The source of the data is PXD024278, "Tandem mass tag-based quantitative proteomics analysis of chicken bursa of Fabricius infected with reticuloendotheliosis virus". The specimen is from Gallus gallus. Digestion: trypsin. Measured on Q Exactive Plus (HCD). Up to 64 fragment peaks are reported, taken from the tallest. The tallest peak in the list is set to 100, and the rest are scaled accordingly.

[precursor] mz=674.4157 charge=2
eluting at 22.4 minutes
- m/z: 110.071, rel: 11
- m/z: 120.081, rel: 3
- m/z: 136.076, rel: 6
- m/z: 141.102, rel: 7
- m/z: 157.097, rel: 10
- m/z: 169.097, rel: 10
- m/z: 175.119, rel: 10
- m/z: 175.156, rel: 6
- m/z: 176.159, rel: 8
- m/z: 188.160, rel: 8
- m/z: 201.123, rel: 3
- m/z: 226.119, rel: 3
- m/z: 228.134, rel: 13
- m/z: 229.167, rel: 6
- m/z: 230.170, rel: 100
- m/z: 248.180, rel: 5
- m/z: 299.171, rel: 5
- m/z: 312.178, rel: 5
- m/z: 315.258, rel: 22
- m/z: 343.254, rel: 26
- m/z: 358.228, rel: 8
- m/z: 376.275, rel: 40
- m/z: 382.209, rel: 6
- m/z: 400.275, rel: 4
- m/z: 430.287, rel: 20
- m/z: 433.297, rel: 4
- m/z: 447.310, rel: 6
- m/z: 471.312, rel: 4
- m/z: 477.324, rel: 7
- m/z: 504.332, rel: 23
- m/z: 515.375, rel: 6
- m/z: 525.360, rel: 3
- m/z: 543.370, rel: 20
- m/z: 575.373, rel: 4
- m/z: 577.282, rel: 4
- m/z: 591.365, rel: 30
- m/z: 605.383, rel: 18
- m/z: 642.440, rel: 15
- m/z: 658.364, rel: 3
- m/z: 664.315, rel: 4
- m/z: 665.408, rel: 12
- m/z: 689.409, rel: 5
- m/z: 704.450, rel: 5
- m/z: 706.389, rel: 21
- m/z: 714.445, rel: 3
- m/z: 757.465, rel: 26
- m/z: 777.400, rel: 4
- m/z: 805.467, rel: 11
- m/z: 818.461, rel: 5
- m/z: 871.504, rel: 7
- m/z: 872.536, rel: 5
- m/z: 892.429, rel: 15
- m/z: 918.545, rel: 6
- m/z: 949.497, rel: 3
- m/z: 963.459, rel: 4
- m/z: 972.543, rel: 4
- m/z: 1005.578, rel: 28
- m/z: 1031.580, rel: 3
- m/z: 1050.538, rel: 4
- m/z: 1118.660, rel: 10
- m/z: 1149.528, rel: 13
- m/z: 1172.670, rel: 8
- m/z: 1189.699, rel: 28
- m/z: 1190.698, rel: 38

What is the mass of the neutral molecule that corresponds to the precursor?
1346.817 Da, the result of (m/z minus 1.00728) times 2.

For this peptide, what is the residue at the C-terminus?
K, lysine.

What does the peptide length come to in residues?
The peptide has 8 residues.

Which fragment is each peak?
- y1, 376.275
- y2, 477.324
- y3, 591.365
- y4, 706.389
- y5, 805.467
- y6, 918.545
- y7, 1005.578
- b1, 343.254
- b2, 430.287
- b3, 543.370
- b4, 642.440
- b5, 757.465
- b6, 871.504
- b7, 972.543
- b3-H2O, 525.360
- a1, 315.258
- a3, 515.375
- precursor-H2O^2, 665.408
- intact tag, 230.170

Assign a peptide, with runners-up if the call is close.
1) [+229.1629]-ISLVDNTK[+229.1629], almost certain

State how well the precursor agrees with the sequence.
The theoretical m/z is 674.4160, which gives an error of -0.5 ppm.

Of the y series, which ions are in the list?
y1, y2, y3, y4, y5, y6 and y7.

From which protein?
Epsilon-sarcoglycan (SGCE, A0A8V0X9R2), residues 268 to 275.

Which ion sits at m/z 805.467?
The ion y5 gives the peak at m/z 805.467; it corresponds to the last 5 residues (VDNTK), charge 1+.